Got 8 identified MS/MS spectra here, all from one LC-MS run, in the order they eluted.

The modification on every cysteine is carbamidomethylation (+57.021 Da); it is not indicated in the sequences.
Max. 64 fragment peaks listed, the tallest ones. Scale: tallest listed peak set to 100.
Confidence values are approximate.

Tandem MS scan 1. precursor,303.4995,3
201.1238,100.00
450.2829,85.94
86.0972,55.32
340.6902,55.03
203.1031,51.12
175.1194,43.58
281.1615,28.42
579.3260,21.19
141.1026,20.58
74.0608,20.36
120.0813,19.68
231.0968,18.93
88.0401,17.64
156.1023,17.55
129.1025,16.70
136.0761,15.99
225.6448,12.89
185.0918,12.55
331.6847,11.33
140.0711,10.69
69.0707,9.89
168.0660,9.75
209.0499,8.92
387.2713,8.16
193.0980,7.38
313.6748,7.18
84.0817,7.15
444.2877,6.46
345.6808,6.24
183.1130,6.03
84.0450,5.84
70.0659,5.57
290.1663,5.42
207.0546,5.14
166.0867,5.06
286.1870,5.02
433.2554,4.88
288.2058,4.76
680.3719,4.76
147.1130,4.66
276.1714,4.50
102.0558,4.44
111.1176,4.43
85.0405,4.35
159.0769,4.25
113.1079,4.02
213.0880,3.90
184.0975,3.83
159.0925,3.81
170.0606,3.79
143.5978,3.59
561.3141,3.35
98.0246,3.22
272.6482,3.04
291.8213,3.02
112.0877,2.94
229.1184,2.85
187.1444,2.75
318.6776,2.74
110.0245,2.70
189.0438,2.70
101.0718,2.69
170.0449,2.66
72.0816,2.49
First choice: DITEFKR (95%)
Modified residues: none | Molecular formula: C40H65N11O13 | Precursor neutral mass: 907.477 Da
Annotation:
a2 201.12
y3 450.28
imm L/I 86.10
y5(2+) 340.69
internal TE-CO 203.10
y1 175.12
y4-H2O(2+) 281.16
y4 579.33
imm T 74.06
imm F 120.08
internal TE 231.10
a1 88.04
y3(2+) 225.64
y5-H2O(2+) 331.68
imm K-NH3 84.08
imm E-H2O 84.05
y4(2+) 290.17
y2-NH3 286.19
y3-NH3 433.26
y5 680.37
internal FK 276.17
imm E 102.06
internal TE-H2O 213.09
y2-NH3(2+) 143.60
y4-H2O 561.31
imm R-NH3 112.09
b2 229.12

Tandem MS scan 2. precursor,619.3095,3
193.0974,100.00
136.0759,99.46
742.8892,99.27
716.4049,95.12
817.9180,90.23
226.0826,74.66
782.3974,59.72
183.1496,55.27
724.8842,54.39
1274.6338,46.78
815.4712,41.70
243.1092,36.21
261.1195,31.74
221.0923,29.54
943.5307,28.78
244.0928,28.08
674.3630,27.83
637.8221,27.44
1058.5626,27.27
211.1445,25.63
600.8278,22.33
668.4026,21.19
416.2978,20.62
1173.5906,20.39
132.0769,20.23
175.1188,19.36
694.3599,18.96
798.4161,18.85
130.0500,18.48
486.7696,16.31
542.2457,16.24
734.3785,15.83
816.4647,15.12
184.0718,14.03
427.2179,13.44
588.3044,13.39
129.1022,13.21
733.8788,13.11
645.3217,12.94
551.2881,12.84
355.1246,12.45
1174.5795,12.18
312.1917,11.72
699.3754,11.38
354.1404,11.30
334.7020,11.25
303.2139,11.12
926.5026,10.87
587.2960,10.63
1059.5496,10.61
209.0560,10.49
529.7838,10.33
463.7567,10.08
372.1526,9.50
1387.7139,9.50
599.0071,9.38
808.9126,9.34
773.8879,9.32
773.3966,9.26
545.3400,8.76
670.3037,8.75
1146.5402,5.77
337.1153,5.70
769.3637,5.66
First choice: [Acetyl]-SNQPLTDDQVGNELRK (99%)
Modified residues: acetylation on the N-terminus | Molecular formula: C76H126N24O30 | Precursor neutral mass: 1854.907 Da
Annotation:
y13(2+) 742.89
y6 716.40
b2-H2O 226.08
internal PL-CO 183.15
y11 1274.63
y7 815.47
internal NQ 243.11
y8 943.53
b2 244.09
y11(2+) 637.82
y9 1058.56
internal PL 211.14
y3 416.30
y10 1173.59
y12(2+) 694.36
b1 130.05
internal PLTDD 542.25
y13-NH3(2+) 734.38
internal PLTD 427.22
y1-H2O 129.10
y13-H2O(2+) 733.88
b3-NH3 355.12
internal PLT 312.19
y6-NH3 699.38
b3-H2O 354.14
y2 303.21
y8-NH3 926.50
y10(2+) 587.30
y9(2+) 529.78
y8-NH3(2+) 463.76
b3 372.15
y12 1387.71
y4 545.34
internal PLTDDQ 670.30

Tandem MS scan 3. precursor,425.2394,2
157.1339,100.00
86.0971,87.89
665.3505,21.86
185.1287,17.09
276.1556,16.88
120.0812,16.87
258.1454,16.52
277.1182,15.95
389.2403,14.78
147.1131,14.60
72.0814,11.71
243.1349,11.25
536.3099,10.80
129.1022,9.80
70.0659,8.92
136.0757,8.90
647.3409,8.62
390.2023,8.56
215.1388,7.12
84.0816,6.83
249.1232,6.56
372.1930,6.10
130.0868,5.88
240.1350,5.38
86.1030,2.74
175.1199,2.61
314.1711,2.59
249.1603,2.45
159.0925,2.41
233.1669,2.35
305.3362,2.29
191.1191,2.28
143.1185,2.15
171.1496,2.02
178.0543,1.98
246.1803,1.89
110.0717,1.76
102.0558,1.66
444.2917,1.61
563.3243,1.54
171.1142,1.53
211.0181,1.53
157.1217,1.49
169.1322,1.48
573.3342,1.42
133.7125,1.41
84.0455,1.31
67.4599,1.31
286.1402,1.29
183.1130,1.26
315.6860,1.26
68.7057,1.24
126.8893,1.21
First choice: AIEFLEK (99%)
Modified residues: none | Molecular formula: C40H64N8O12 | Precursor neutral mass: 848.464 Da
Annotation:
a2 157.13
imm L/I 86.10
y5 665.35
b2 185.13
y2 276.16
imm F 120.08
y2-H2O 258.15
internal EF 277.12
y3 389.24
y1 147.11
internal IE 243.13
y4 536.31
y1-H2O 129.10
y5-H2O 647.34
internal IEF 390.20
internal IE-CO 215.14
imm K-NH3 84.08
internal EF-CO 249.12
internal IEF-H2O 372.19
y1-NH3 130.09
b3 314.17
imm E 102.06
imm E-H2O 84.05

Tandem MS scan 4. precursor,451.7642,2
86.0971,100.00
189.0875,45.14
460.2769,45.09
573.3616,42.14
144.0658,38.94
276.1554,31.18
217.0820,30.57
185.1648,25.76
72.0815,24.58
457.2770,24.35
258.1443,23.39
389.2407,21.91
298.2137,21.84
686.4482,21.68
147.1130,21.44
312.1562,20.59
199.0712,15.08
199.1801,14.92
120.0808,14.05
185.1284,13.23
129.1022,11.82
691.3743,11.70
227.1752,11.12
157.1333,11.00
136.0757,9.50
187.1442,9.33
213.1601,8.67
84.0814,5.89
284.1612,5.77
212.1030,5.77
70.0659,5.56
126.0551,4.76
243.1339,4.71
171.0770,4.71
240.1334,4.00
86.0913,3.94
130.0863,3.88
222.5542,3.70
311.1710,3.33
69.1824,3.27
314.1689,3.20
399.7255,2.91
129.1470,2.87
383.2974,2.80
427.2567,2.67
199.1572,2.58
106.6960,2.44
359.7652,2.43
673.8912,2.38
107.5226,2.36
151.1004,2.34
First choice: DTLIAIEK (99%)
Modified residues: none | Molecular formula: C40H71N9O14 | Precursor neutral mass: 901.514 Da
Annotation:
imm L/I 86.10
a2 189.09
y4 460.28
y5 573.36
y2 276.16
b2 217.08
y2-H2O 258.14
y3 389.24
internal LIA 298.21
y6 686.45
y1 147.11
b3-H2O 312.16
b2-H2O 199.07
internal LI-CO 199.18
internal IA 185.13
y1-H2O 129.10
internal LI 227.18
internal IA-CO 157.13
imm K-NH3 84.08
internal IE 243.13
y1-NH3 130.09
internal AIE 314.17
internal IAIE 427.26

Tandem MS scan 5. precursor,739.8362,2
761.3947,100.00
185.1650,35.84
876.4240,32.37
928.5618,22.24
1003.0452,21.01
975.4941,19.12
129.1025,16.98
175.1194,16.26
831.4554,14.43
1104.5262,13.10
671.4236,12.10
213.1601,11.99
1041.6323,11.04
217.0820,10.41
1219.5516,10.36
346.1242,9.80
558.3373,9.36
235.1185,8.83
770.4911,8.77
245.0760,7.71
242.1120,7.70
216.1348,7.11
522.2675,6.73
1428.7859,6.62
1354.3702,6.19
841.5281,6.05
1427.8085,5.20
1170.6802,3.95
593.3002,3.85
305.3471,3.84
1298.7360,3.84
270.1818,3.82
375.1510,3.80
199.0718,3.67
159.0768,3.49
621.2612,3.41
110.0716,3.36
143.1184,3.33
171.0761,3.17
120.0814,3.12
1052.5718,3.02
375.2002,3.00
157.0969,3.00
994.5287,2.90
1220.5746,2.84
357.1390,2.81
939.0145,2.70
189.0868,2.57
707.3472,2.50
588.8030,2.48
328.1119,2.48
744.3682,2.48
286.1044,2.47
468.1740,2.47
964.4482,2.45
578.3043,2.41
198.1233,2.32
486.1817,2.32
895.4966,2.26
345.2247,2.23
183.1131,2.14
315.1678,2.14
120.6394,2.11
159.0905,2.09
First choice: ASTDEVDPAAFAER (90%)
Modified residues: none | Molecular formula: C62H95N17O25 | Precursor neutral mass: 1477.658 Da
Annotation:
y7 761.39
y8 876.42
y9 975.49
y1 175.12
y10 1104.53
internal TD 217.08
y11 1219.55
internal TDE 346.12
internal DE 245.08
b3-H2O 242.11
y4 522.27
y5 593.30
b4 375.15
internal TD-H2O 199.07
b2 159.08
internal ST-H2O 171.08
imm F 120.08
y3 375.20
b4-H2O 357.14
internal ST 189.09
internal TDE-H2O 328.11
y7-NH3 744.37
b5-H2O 486.18

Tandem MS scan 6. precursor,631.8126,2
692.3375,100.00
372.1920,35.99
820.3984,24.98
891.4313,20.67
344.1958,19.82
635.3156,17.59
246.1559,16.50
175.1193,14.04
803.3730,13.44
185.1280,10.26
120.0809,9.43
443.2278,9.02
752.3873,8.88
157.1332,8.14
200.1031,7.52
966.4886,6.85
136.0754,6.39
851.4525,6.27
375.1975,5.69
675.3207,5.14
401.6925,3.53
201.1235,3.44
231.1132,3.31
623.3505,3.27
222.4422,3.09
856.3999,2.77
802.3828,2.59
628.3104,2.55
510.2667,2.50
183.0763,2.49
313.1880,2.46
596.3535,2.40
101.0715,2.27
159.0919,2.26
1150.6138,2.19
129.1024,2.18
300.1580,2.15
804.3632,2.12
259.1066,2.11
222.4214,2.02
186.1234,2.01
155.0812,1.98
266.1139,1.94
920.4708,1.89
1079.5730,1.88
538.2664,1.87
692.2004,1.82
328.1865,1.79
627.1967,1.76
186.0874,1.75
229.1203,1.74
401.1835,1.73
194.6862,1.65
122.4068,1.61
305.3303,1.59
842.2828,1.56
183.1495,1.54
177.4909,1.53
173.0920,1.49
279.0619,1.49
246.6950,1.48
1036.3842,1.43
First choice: [Gln->pyro-Glu]-QFIAQGPYEAR (99%)
Modified residues: cyclisation to pyroglutamate on the N-terminus | Molecular formula: C58H83N15O17 | Precursor neutral mass: 1261.611 Da
Annotation:
y6 692.34
b3 372.19
y7 820.40
y8 891.43
a3 344.20
y5 635.32
y2 246.16
y1 175.12
y7-NH3 803.37
internal IA 185.13
imm F 120.08
b4 443.23
internal IA-CO 157.13
internal AQ 200.10
imm Y 136.08
y3 375.20
y7-H2O(2+) 401.69
a2 231.11
y7-H2O 802.38
b6 628.31
internal IAQ 313.19
imm Q 101.07
b2 259.11
internal GP 155.08
y4 538.27
internal QG 186.09

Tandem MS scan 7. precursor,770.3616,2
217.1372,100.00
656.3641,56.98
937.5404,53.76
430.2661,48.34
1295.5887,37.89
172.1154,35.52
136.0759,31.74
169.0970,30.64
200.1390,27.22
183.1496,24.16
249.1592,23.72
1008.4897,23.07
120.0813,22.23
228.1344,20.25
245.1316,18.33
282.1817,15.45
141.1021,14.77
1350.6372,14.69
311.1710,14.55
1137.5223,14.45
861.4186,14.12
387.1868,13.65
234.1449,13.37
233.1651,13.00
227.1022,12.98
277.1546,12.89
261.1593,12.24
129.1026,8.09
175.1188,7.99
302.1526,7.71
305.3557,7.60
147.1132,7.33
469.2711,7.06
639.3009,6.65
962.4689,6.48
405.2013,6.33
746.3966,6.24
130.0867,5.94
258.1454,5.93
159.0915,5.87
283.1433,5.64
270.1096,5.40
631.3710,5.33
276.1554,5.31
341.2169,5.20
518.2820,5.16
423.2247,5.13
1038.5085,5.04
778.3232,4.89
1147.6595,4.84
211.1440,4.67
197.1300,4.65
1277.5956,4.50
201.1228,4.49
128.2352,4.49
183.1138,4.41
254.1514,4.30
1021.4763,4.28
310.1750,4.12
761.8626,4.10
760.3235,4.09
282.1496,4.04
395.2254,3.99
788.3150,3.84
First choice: MLGTEFDDLIEEK (90%)
Modified residues: none | Molecular formula: C67H106N14O25S | Precursor neutral mass: 1538.709 Da
Annotation:
a2 217.14
y11 1295.59
y8 1008.49
imm F 120.08
b2 245.13
y9 1137.52
y7 861.42
y3-H2O 387.19
y1-H2O 129.10
b3 302.15
y1 147.11
y11-H2O(2+) 639.30
y3 405.20
y6 746.40
y1-NH3 130.09
y2-H2O 258.15
y5 631.37
y2 276.16
y4 518.28
y11-H2O 1277.60
p-NH3(2+) 761.86

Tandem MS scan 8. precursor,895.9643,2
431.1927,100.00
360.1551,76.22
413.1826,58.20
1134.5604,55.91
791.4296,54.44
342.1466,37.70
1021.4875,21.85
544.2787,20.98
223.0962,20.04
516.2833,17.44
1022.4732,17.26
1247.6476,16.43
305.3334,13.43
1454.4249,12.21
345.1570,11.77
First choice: [Gln->pyro-Glu]-QFTAIIIDDPFELTGK (90%)
Modified residues: cyclisation to pyroglutamate on the N-terminus | Molecular formula: C84H127N17O26 | Precursor neutral mass: 1789.914 Da
Annotation:
b4 431.19
b3 360.16
b4-H2O 413.18
y10 1134.56
y7 791.43
b3-H2O 342.15
y9 1021.49
b5 544.28
a5 516.28
y11 1247.65

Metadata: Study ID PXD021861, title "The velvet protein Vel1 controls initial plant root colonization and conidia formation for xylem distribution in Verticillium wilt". Biological source: Verticillium dahliae JR2. Conditions of this sample: strain: JR2; material: vegetative mycelium; medium: potato dextrose medium; time: 72 h growth; extract: GFP-Trap affinity pull-down eluate. The proteins had been digested by trypsin. Instrument: Q Exactive HF; fragmentation: HCD.